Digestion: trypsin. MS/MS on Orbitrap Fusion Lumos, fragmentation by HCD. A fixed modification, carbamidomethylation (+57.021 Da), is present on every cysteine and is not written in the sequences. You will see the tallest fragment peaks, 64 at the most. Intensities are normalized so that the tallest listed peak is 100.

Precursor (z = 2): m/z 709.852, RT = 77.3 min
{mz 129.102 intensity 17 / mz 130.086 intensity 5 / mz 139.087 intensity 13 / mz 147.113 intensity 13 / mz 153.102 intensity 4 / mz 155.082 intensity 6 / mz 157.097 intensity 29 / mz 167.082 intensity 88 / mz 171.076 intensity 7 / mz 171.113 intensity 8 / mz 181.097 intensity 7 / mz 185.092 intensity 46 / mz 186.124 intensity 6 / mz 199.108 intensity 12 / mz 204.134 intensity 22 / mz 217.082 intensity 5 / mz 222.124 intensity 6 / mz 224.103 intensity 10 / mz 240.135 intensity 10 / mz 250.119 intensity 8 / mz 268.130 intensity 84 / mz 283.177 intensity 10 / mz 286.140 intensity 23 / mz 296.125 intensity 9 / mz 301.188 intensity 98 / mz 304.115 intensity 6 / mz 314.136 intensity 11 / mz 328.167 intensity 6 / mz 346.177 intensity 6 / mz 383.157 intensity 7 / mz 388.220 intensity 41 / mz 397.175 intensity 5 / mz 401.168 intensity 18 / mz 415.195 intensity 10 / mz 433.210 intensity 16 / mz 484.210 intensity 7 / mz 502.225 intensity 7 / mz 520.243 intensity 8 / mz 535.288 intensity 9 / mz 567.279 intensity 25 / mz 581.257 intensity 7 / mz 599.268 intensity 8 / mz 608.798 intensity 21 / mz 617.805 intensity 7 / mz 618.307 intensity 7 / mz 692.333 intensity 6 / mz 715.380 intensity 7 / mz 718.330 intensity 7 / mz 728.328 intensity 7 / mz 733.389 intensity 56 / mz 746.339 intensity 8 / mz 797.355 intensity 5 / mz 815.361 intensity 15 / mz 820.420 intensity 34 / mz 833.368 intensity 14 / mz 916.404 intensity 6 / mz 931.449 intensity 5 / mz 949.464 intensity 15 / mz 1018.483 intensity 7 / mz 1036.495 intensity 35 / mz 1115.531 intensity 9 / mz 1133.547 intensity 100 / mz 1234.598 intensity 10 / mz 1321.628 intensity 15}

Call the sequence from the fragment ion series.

Precursor: m/z 709.852; charge: 2+; neutral mass: 1417.689 Da.

From a start of water plus a proton (19.018), the y ions read from the C-terminal end:
y1 147.113: +128.095 = K
y2 204.134: +57.021 = G
y3 301.188: +97.054 = P
y4 388.220: +87.032 = S
y5 535.288: +147.068 = F
y7 733.389: +198.101 = a gap that may be P + T (this step gives no order)
y8 820.420: +87.031 = S
y9 949.464: +129.044 = E
y10 1036.495: +87.031 = S
y11 1133.547: +97.052 = P
y12 1234.598: +101.051 = T
y13 1321.628: +87.030 = S
From the end of the y ladder to the whole peptide (MH+): 97.07 = P

Reading from the N-terminal end, the b series starts at a proton (1.007):
b2 185.092: +184.085 = a gap that may be P + S (this step gives no order)
b3 286.140: +101.048 = T
b 599.268: +313.128 = a gap of unknown composition

Partial sequence: PSTPSES[gap 198.101]FSPGK.

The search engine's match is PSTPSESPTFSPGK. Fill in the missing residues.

198.101 = PT (calculated 198.100)
Whole peptide: calculated 1417.673 Da, measured 1417.689.

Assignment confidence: strong
Assignments:
147.113  y1
204.134  y2
301.188  y3
388.220  y4
535.288  y5
733.389  y7
820.420  y8
949.464  y9
1036.495  y10
1133.547  y11
567.279  y11++
1234.598  y12
617.805  y12++
1321.628  y13
185.092  b2
286.140  b3
599.268  b6
129.102  y1-H2O
130.086  y1-NH3
186.124  y2-H2O
283.177  y3-H2O
715.380  y7-H2O
931.449  y9-H2O
1018.483  y10-H2O
1115.531  y11-H2O
608.798  y12-H2O++
167.082  b2-H2O
268.130  b3-H2O
581.257  b6-H2O
157.097  a2
155.082  PG internal
171.113  TP-CO internal
181.097  TP-H2O internal
199.108  TP internal
217.082  SE internal
296.125  PSE-H2O internal
304.115  SES internal
314.136  PSE internal
328.167  PTF-H2O internal
346.177  PTF internal
401.168  PSES internal
433.210  SPTF internal
618.307  y12++ isotope